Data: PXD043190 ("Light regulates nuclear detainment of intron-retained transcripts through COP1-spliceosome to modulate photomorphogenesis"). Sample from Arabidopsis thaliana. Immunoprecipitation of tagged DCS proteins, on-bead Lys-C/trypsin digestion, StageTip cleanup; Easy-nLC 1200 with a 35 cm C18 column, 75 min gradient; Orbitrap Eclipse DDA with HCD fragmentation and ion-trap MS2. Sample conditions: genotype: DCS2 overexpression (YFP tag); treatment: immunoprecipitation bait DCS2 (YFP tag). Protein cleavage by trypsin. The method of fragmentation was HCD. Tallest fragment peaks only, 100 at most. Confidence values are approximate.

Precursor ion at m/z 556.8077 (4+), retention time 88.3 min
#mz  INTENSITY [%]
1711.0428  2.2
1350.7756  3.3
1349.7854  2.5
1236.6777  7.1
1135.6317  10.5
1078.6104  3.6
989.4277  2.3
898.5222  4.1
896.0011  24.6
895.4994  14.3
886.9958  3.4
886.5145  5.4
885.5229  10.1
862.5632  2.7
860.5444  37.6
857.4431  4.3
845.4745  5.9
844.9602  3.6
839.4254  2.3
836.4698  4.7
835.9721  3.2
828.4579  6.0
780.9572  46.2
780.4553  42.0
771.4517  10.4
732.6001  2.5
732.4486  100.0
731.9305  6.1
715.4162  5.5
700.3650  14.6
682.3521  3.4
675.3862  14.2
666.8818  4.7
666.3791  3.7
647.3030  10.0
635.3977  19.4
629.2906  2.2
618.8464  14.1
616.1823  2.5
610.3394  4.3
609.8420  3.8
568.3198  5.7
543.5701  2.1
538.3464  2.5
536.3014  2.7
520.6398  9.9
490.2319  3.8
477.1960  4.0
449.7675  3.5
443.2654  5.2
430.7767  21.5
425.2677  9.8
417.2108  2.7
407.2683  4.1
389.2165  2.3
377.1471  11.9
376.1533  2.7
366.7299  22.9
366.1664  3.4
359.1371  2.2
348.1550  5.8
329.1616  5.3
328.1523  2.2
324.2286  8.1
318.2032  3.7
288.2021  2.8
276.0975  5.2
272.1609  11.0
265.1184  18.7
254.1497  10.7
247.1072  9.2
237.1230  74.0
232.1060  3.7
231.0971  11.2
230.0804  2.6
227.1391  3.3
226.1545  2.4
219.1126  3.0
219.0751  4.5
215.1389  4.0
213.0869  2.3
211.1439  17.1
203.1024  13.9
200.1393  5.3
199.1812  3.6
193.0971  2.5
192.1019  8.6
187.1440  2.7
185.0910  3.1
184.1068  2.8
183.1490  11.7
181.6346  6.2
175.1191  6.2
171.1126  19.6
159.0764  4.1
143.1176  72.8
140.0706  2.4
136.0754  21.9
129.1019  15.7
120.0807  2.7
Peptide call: GITYTEPLLTGW[Dioxidation]KPPLHIR
Reliability: 90%
Next best: none close
Modifications: dioxidation on W12; Molecular formula: C104H162N26O28; Monoisotopic mass: 2223.2052 Da; Precursor mass error: -1.6 ppm; Matched intensity: 83%; Source protein: DEAD-box ATP-dependent RNA helicase 35 (RH35, Q9LU46); Protein positions: 100-118; Taxon: Arabidopsis thaliana; Observed mass: 2223.202 Da; Stretches of unproven order: G1-I2, T5-E6, L16-H17
Annotated peaks: y6 732.4486, internal-TY-CO 237.1230, a2 143.1176, y13 2+ iso1 780.9572, y13 2+ 780.4553, y7 860.5444, y15 2+ iso1 896.0011, y6 2+ 366.7299, imm Y 136.0754, y7 2+ 430.7767, b2 171.1126, y5 635.3977, internal-TY 265.1184, internal-PL 211.1439, internal-PLLTGW[Dioxidation] 700.3650, y15 2+ 895.4994, y11 2+ 675.3862, y10 2+ 618.8464, internal-TE-CO 203.1024, internal-TGW[Dioxidation] 377.1471, internal-PL-CO 183.1490, internal-TE 231.0971, b3 272.1609, b3-H2O 254.1497, y9 1135.6317, y13-H2O 2+ 771.4517, b6-H2O 647.3030, y13 3+ 520.6398, internal-TY-H2O 247.1072, internal-PLL 324.2286, y10 1236.6777, y1 175.1191, y12 2+ 731.9305, internal-TYT-H2O 348.1550, y9 2+ 568.3198, y6-NH3 715.4162, internal-GW[Dioxidation] 276.0975, y14-NH3 2+ 836.4698, y11-NH3 2+ 666.8818, y10-NH3 2+ 610.3394, b8-H2O 857.4431, internal-TG 159.0764, internal-IT 215.1389, y10-H2O 2+ 609.8420, internal-LTGW[Dioxidation] 490.2319, y5 2+ 318.2032, y11-H2O 2+ 666.3791, y8 1078.6104, internal-TYT 366.1664, y15-NH3 2+ 886.9958, y14-H2O 2+ 835.9721, y2 288.2021, internal-IT-CO 187.1440, b4-H2O 417.2108, y4 538.3464, internal-KP 226.1545, internal-TE-H2O 213.0869, internal-TGW[Dioxidation]-H2O 359.1371, internal-TEP 328.1523